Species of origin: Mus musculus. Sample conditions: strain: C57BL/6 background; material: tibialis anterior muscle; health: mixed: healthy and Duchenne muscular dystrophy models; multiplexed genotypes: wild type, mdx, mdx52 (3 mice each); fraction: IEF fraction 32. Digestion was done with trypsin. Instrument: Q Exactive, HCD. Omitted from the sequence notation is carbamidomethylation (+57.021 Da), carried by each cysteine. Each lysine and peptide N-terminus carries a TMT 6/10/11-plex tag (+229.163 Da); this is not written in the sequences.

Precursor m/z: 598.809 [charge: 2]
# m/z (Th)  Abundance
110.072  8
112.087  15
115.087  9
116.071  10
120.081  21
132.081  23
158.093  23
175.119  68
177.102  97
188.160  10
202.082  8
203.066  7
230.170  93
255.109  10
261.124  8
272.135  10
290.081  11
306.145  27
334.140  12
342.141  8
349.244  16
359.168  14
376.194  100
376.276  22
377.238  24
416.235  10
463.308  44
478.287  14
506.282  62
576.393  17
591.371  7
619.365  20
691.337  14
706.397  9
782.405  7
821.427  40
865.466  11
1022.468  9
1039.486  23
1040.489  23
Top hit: FEISDSNR
Match probability: 0.99
Modified residues: only the fixed ones | Bonds covered: 6 of 7 | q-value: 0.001 | Protein: Sialoadhesin (Siglec1, Q62230) | Precursor neutral mass: 1195.603 Da
Peaks accounted for:
112.087,imm(R-NH3)
120.081,imm(F)
158.093,y1-NH3
175.119,y1
202.082,internal SN
203.066,internal SD
230.170,cleaved tag
272.135,y2-NH3
349.244,a1
359.168,y3-NH3
376.194,y3
377.238,b1
478.287,a2
506.282,b2
591.371,a3
619.365,b3
691.337,y6
706.397,b4
821.427,b5